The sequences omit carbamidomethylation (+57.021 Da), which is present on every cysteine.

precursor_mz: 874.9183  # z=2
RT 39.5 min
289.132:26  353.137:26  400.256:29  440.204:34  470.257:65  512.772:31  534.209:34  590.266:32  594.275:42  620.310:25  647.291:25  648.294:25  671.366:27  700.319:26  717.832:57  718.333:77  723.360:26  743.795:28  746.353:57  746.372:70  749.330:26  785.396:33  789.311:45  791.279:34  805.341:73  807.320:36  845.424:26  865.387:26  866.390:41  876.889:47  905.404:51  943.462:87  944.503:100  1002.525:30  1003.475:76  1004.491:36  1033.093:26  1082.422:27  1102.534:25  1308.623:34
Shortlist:
#1 YPAN[+0.9840]SIVVVGGCPVCR [uncertain]
What each peak is: b5 534.209 | b6 647.291 | b7 746.372 | y7 805.341 | b8 845.424 | parent-NH3 2+ 866.390 | b9 944.503 | y9 1003.475 | y10 1102.534

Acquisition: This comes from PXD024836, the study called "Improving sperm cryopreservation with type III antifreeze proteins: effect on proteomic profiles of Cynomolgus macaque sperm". Recorded for this sample: organism: Macaca fascicularis; material: sperm. Peptides were generated by digestion with trypsin. Data acquired on timsTOF Pro.